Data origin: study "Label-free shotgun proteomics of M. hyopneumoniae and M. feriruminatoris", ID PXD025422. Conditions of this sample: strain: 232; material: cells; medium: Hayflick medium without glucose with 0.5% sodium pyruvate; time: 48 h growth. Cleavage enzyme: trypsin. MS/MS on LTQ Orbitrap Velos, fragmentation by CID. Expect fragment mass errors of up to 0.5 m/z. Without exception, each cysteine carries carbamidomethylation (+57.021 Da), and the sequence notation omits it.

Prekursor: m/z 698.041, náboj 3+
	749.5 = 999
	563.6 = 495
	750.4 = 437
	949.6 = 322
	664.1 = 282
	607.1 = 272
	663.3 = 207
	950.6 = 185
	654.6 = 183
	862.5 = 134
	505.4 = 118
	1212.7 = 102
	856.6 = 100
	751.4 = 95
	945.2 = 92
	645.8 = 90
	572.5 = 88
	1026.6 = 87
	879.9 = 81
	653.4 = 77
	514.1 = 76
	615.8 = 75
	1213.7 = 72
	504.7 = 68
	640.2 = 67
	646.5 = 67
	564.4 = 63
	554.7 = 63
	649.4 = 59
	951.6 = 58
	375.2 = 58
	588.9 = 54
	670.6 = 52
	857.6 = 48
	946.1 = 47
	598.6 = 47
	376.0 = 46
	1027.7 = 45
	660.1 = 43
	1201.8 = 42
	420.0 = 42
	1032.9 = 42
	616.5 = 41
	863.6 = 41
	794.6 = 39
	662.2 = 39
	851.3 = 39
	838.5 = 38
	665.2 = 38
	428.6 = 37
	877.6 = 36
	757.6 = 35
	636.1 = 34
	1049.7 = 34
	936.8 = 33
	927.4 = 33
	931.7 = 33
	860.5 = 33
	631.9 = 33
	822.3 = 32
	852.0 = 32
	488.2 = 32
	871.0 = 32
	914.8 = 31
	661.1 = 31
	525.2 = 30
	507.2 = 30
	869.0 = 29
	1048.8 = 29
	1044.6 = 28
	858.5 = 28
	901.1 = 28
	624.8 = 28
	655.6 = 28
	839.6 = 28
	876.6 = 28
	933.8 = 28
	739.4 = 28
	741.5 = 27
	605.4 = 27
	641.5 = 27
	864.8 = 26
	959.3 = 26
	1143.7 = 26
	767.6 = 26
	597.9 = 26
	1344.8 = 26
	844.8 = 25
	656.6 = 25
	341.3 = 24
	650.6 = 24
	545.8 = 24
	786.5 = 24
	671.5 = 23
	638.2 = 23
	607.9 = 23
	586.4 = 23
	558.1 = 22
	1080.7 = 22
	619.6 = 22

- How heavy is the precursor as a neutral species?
  It comes to 2091.101 Da, via (m/z − 1.00728) × 3.

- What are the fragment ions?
    505.4 y5
  749.5 y7
  862.5 y8
  949.6 y9
  876.6 y17++
  341.3 b3
  856.6 b8
  1044.6 b10
  1143.7 b11
  572.5 b11++
  879.9 b17++
  945.2 b18++
  653.4 b6-NH3
  838.5 b8-H2O
  1026.6 b10-H2O
  563.6 b11-H2O++
  1212.7 b12-H2O
  607.1 b12-H2O++
  663.3 b13-H2O++
  750.4 y7 M+1
  857.6 b8 M+1
  863.6 y8 M+1
  950.6 y9 M+1
  1027.7 b10-H2O M+1
  1213.7 b12-H2O M+1

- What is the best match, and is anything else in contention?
  1) INLSNQSVSTVSLPFLGMGK 0.99

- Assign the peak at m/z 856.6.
  What appears at m/z 856.6 is b8, namely the first 8 residues (INLSNQSV), charge 1+.

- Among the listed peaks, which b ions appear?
  b3, b8, b10, b11, b17 and b18.